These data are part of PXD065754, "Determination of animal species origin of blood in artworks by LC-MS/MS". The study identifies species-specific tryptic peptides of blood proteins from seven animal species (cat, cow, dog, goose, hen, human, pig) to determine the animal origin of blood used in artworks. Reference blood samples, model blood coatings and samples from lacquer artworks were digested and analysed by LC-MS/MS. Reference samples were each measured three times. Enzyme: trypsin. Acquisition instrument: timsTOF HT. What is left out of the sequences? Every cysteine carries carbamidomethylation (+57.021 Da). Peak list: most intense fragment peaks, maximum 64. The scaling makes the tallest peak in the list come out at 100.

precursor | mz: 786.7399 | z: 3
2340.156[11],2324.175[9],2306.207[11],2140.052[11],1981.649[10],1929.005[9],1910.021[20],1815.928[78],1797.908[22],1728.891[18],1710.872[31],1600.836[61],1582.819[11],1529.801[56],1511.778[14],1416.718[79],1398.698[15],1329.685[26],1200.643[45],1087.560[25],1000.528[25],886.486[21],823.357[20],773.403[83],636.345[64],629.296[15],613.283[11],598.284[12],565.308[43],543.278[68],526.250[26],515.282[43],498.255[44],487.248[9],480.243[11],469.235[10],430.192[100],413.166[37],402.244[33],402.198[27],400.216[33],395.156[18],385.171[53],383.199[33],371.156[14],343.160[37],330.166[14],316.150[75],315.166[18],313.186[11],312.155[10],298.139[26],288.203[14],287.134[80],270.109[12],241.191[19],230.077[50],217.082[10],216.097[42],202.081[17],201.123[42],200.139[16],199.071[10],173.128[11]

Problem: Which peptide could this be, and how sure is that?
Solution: SLDNISQALSELSNLHAYNLR [0.99]

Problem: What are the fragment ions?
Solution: y2 = 288.203, y3 = 402.244, y4 = 565.308, y5 = 636.345, y6 = 773.403, y7 = 886.486, y8 = 1000.528, y9 = 1087.560, y10 = 1200.643, y11 = 1329.685, y12 = 1416.718, y13 = 1529.801, y14 = 1600.836, y15 = 1728.891, y16 = 1815.928, y17 = 1929.005, b2 = 201.123, b3 = 316.150, b4 = 430.192, b5 = 543.278, y12-H2O = 1398.698, y13-H2O = 1511.778, y14-H2O = 1582.819, y15-H2O = 1710.872, y16-H2O = 1797.908, y19-H2O = 2140.052, b3-H2O = 298.139, b4-NH3 = 413.166, b5-NH3 = 526.250, b6-NH3 = 613.283, a2 = 173.128, a4 = 402.198, a5 = 515.282, SE-H2O internal = 199.071, SN internal = 202.081, SQ internal = 216.097, SE internal = 217.082, DN internal = 230.077, SQA internal = 287.134, LSE-H2O internal = 312.155, QAL internal = 313.186, NIS internal = 315.166, LSE internal = 330.166, LDN internal = 343.160, ISQA internal = 400.216

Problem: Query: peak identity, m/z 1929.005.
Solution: m/z 1929.005: y17, the last 17 residues (ISQALSELSNLHAYNLR), charge 1+.

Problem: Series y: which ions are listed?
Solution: y2, y3, y4, y5, y6, y7, y8, y9, y10, y11, y12, y13, y14, y15, y16 and y17.

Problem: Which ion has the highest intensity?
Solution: m/z 430.192 is labelled b4, which refers to the first 4 residues (SLDN), charge 1+.

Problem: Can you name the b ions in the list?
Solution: b2, b3, b4 and b5.